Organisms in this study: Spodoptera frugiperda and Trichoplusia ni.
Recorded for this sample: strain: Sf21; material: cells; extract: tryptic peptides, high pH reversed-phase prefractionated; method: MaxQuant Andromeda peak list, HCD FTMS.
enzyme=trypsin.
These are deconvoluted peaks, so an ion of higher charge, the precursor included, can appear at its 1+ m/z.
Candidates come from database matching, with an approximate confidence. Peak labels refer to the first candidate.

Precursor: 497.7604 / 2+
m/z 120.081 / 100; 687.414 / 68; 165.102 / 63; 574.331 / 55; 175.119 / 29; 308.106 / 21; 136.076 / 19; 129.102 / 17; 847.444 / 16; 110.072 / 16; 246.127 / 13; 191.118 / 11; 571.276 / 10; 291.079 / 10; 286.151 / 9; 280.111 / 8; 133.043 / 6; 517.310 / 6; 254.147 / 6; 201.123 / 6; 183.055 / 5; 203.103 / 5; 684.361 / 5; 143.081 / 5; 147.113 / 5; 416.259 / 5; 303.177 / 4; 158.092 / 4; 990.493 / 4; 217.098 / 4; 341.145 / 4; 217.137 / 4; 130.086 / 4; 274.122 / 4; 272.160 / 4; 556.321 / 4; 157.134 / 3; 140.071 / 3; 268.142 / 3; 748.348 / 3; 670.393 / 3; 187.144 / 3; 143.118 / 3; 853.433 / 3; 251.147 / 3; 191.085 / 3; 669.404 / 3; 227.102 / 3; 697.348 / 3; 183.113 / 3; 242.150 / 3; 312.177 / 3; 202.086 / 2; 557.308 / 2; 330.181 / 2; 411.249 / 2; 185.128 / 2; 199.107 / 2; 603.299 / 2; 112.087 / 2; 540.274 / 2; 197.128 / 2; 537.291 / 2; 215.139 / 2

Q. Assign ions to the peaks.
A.
y1: 175.119
y2: 303.177
y3: 416.259
y4: 517.310
y5: 574.331
y6: 687.414
y7: 847.444
b2: 308.106
y1-NH3: 158.092
y2-NH3: 286.151
y5-H2O: 556.321
y5-NH3: 557.308
y6-H2O: 669.404
y6-NH3: 670.393
a2: 280.111
internal-TI-CO: 187.144
internal-TI-H2O: 197.128
internal-TI: 215.139
internal-IQ: 242.150
internal-C(cam)L-CO: 246.127
internal-LGT-H2O: 254.147
internal-LGT: 272.160
internal-C(cam)L: 274.122
imm. R-NH3: 112.087
imm. F: 120.081
imm. C(cam): 133.043

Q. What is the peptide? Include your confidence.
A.
1) FC(cam)LGTIQR - high

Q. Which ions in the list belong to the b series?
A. b2.

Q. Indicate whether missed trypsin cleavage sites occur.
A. It has none.

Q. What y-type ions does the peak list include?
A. y1, y2, y3, y4, y5, y6 and y7.